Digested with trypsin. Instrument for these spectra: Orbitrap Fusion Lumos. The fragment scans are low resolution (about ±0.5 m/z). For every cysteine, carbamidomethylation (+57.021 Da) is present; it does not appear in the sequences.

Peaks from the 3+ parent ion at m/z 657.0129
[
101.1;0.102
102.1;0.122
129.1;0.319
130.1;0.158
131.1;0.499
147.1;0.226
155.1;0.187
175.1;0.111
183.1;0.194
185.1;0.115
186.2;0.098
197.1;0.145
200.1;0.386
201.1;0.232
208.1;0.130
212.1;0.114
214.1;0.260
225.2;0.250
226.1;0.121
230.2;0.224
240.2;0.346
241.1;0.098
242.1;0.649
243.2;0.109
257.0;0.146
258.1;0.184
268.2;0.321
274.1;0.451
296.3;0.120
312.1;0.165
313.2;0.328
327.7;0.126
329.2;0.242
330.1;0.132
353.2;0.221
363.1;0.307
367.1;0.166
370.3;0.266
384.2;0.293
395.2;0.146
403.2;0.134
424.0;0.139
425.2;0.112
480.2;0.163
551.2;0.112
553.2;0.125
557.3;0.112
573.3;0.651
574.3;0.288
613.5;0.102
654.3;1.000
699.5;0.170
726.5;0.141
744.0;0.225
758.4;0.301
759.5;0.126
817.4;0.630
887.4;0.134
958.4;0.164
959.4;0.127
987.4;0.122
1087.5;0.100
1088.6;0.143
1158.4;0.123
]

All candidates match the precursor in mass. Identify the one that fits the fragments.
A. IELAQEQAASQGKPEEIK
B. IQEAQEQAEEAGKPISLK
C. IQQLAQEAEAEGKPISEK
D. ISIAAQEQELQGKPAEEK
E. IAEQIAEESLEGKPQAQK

IQQLAQEAEAEGKPISEK, choice C.

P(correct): 0.99
Interpreted peaks:
129.1: y1-H2O
147.1: y1
214.1: a2
242.1: b2
258.1: y2-H2O
353.2: b3-NH3
363.1: y3
370.3: b3
480.2: y9^2
573.3: y5
574.3: y5 13C
654.3: a6
744.0: y14^2
758.4: y7
759.5: y7 13C
887.4: y8
958.4: y9
959.4: y9 13C
1087.5: y10
1158.4: y11